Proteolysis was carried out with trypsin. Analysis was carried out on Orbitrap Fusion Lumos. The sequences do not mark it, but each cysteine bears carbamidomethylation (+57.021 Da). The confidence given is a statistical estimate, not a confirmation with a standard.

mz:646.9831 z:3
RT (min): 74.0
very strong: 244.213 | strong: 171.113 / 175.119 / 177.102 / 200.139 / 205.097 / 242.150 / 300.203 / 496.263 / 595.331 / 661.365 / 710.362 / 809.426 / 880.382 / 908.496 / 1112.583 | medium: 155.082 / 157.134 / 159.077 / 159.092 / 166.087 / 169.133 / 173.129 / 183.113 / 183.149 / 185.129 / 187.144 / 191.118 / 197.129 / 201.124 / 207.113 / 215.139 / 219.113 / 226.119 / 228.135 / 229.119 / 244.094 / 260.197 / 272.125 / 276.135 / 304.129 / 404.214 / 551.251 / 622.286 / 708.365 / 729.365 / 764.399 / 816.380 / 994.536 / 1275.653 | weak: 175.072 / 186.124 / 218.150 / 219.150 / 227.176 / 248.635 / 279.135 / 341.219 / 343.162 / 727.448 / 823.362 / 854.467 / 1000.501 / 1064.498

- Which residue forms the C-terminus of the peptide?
  Residue: arginine (R).

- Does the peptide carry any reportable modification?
  No, none to report.

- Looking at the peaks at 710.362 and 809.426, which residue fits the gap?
  The gap is 99.064, which matches valine (V), residue mass 99.068.

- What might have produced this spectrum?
  1. SSFADGVYGFVVDVPSHR, 0.99

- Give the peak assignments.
  - y1, 175.119
- y4, 496.263
- y4++, 248.635
- y5, 595.331
- y6, 710.362
- y7, 809.426
- y8, 908.496
- y10, 1112.583
- y11, 1275.653
- b2, 175.072
- b3-H2O, 304.129
- int(ADG), 244.094
- int(DGV), 272.125
- int(ADGV), 343.162

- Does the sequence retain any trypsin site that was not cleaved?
  None were missed.

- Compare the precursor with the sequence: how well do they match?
  The mass error is +0.2 ppm, as the calculated m/z is 646.9830.

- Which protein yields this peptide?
  Ras-GAP domain-containing protein (EHI_174140, C4M262), residues 685 to 702.